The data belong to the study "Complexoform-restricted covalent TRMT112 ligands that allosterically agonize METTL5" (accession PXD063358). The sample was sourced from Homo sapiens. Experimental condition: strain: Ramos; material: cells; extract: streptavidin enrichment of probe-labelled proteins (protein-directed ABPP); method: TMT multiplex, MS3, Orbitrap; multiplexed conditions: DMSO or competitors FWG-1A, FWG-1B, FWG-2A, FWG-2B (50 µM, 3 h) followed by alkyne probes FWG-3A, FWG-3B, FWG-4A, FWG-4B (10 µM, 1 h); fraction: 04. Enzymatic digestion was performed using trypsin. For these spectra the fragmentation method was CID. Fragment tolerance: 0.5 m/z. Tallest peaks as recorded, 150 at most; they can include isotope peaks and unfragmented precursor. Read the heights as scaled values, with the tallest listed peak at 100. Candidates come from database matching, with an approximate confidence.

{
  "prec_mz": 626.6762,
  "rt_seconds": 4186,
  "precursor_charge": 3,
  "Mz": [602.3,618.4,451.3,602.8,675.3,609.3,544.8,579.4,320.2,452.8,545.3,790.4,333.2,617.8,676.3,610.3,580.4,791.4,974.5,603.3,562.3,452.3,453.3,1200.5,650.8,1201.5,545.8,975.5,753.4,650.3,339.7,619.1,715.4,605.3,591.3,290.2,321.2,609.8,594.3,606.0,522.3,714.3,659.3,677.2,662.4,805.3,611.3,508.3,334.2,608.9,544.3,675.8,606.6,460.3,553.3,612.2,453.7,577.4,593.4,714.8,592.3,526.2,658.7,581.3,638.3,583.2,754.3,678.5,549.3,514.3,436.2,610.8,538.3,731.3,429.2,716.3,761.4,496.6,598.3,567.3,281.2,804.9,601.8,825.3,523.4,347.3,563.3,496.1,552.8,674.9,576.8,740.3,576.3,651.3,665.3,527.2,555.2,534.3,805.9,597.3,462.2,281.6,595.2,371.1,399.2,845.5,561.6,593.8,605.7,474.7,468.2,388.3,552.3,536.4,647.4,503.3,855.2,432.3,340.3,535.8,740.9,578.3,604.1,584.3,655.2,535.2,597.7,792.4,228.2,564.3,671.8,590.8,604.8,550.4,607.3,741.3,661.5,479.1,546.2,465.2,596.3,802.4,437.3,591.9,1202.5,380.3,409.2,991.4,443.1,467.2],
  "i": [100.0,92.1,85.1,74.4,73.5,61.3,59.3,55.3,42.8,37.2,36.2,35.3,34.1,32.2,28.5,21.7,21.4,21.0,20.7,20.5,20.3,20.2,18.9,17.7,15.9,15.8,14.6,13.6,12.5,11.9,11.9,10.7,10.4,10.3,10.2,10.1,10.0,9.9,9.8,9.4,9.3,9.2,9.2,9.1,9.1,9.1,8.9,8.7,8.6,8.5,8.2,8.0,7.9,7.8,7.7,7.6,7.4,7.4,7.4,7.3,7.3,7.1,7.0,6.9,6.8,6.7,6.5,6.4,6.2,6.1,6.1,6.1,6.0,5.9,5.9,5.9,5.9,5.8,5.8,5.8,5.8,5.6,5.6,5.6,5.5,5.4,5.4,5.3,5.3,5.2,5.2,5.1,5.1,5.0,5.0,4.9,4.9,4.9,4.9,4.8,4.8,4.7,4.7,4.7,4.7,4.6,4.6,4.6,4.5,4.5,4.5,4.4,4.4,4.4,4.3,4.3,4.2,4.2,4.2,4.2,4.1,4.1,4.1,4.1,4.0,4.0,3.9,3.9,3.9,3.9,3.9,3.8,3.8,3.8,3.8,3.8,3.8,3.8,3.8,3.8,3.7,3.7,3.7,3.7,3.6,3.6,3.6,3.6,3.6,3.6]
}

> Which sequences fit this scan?
VAVEYLDPSPEVQK[+304.2071] (0.99)

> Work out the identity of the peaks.
451.3 y1 +K[+304.2071]; 579.4 y2 +Q; 290.2 y2^2; 678.5 y3 +V; 339.7 y3^2; 452.8 y5^2 +PE; 544.8 y7^2 +PS; 602.3 y8^2 +D; 659.3 y9^2 +L; 805.3 y11^2 +EY; 399.2 b4; 675.3 b6 +YL; 790.4 b7 +D; 974.5 b9 +PS; 1200.5 b11 +PE; 714.3 b13^2 +VQ; 544.3 b5-H2O; 562.3 b5 or y2-NH3; 452.3 y1 iso1; 580.4 y2 iso1; 791.4 b7 iso1; 975.5 b9 iso1; 1201.5 b11 iso1

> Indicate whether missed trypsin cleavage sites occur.
None present.